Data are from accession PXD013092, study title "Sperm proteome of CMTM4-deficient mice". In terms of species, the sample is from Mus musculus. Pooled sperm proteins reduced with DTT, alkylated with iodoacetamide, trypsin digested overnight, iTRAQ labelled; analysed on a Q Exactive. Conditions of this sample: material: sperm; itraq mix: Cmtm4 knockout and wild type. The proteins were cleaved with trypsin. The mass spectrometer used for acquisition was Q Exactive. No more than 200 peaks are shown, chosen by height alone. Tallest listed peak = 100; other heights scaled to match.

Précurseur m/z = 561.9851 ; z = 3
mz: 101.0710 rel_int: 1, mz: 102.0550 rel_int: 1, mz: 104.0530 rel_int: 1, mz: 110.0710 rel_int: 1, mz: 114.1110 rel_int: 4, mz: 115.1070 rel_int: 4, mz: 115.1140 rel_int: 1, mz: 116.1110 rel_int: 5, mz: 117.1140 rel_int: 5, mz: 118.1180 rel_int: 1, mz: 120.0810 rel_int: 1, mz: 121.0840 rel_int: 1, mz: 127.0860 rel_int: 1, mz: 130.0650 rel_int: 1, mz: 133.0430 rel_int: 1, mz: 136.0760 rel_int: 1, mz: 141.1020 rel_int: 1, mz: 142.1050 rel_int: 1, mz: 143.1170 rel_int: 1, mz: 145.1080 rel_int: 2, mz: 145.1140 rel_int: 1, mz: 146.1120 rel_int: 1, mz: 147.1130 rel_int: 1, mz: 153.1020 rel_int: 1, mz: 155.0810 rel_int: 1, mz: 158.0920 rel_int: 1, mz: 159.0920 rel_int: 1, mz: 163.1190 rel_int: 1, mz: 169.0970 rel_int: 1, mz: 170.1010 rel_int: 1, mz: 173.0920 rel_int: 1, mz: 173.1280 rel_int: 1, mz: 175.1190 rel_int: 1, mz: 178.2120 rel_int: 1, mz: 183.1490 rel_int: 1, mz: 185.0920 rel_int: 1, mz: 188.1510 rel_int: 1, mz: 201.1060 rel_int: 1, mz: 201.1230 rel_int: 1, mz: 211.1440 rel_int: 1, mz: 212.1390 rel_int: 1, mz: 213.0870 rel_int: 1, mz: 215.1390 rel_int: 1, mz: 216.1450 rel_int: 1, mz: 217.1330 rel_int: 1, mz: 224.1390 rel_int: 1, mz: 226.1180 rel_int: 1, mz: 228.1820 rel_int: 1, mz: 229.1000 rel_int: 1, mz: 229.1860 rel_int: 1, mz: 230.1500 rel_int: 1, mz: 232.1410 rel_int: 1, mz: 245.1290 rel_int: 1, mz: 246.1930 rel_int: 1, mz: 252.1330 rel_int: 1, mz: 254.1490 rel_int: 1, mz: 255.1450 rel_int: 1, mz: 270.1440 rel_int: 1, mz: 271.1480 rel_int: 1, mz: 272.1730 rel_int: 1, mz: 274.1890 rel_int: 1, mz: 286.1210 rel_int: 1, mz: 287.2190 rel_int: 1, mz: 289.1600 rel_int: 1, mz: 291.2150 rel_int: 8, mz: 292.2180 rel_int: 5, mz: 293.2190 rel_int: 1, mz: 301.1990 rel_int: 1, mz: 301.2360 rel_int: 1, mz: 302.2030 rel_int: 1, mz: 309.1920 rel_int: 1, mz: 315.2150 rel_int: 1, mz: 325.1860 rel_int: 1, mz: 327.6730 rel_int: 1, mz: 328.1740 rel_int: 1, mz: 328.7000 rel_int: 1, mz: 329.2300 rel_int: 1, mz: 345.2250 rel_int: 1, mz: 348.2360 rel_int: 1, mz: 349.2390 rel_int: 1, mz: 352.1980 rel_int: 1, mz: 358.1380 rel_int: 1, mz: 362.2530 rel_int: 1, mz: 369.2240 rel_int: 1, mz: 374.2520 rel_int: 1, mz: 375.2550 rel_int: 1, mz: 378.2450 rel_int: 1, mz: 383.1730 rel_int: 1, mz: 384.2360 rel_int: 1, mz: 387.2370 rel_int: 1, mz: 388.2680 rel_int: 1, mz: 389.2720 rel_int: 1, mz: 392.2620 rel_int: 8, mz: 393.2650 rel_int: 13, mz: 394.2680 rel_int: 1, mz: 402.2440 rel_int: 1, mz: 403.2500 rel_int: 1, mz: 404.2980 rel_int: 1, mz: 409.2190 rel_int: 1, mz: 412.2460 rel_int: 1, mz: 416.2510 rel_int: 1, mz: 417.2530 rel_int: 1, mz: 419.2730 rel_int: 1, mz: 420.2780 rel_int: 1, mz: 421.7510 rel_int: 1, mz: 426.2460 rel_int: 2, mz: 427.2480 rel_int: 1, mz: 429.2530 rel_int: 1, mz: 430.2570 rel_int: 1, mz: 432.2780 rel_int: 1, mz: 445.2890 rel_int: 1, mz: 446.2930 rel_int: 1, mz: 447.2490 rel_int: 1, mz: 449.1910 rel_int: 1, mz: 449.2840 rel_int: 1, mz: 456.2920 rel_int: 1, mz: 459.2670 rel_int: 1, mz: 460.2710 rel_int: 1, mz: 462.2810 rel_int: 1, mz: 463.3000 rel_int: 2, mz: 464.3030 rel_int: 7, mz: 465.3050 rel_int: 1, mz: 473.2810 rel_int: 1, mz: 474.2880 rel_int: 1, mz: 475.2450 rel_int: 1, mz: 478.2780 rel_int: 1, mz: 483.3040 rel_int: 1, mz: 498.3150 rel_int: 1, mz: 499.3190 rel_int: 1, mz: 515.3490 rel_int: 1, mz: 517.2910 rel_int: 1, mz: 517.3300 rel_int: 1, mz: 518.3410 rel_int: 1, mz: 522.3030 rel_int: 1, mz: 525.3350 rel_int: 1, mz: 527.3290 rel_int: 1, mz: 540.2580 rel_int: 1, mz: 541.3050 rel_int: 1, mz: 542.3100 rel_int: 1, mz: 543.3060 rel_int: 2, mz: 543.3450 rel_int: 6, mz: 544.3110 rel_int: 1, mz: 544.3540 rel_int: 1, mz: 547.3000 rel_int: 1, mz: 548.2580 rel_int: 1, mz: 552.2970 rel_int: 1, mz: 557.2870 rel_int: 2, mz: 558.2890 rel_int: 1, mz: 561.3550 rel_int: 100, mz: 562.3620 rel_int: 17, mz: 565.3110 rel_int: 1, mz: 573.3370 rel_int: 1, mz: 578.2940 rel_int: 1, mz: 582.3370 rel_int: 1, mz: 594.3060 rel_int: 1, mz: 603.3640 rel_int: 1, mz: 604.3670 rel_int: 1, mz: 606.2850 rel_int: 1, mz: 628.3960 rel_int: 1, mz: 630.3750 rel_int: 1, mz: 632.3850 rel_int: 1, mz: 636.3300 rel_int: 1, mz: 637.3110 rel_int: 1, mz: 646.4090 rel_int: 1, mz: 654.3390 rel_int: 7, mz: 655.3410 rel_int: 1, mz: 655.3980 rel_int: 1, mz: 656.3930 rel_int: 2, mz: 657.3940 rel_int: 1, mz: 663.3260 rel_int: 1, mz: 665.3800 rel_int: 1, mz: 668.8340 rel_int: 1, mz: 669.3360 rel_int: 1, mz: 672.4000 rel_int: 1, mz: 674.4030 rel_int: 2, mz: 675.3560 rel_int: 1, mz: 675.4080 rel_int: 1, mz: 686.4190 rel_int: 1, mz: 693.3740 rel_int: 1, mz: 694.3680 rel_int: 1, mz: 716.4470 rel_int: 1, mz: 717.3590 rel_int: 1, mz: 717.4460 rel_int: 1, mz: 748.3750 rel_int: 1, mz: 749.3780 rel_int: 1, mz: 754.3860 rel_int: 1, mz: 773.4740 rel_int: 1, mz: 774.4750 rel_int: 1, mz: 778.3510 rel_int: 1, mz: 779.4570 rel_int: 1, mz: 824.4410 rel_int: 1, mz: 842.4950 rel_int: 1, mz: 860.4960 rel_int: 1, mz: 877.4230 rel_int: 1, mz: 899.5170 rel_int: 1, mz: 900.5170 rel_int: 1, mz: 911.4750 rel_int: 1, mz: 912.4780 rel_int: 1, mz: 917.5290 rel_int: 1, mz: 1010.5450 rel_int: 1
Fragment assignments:
m/z 654.34: y(6)
m/z 117.11: tag reporter
m/z 116.11: tag reporter
m/z 114.11: tag reporter
m/z 115.11: tag reporter
m/z 543.31: b(4)-H2O
m/z 674.40: b(5)
m/z 426.25: y(4)
m/z 145.11: cleaved tag
m/z 656.39: b(5)-H2O
m/z 557.29: y(5)
m/z 655.34: y(6)+i
m/z 460.27: b(3)
m/z 327.67: y(6)²⁺
m/z 329.23: b(2)
m/z 911.48: y(9)
m/z 175.12: y(1)
m/z 773.47: b(6)
m/z 115.11: tag reporter
m/z 899.52: b(8)-H2O
m/z 352.20: y(3)-NH3
m/z 216.15: b(1)
m/z 409.22: y(4)-NH3
m/z 369.22: y(3)
m/z 544.31: b(4)-H2O+i
m/z 118.12: tag reporter+i
m/z 637.31: y(6)-NH3
m/z 146.11: cleaved tag+i
m/z 842.50: b(7)-H2O
m/z 432.28: a(3)
m/z 824.44: y(8)
m/z 646.41: a(5)
m/z 657.39: b(5)-H2O+i
m/z 255.15: y(2)-NH3
m/z 912.48: y(9)+i
m/z 158.09: y(1)-NH3
m/z 558.29: y(5)+i
m/z 328.17: y(6)²⁺+i
m/z 427.25: y(4)+i
m/z 252.13: GPP internal
m/z 104.05: imm M
m/z 675.41: b(5)+i
m/z 459.27: IMTL internal
m/z 286.12: PMG internal
m/z 272.17: y(2)
m/z 301.24: a(2)
m/z 917.53: b(8)
m/z 900.52: b(8)-H2O+i
m/z 774.48: b(6)+i
m/z 383.17: PMGP internal
m/z 1010.55: y(10)
m/z 188.15: a(1)
m/z 540.26: y(5)-NH3
m/z 860.50: b(7)
What it could be:
#1 (itraq4)-AIMTLVSGIPMGPPR, probability 99%
Elemental formula: C72[13C]3H130N19[15N]O19S2
Monoisotopic mass: 1682.9334 Da
Mass error: +0.1 ppm
Matched intensity: 21%
Bond coverage: 13 of 14
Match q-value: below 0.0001
Taxon: Mus musculus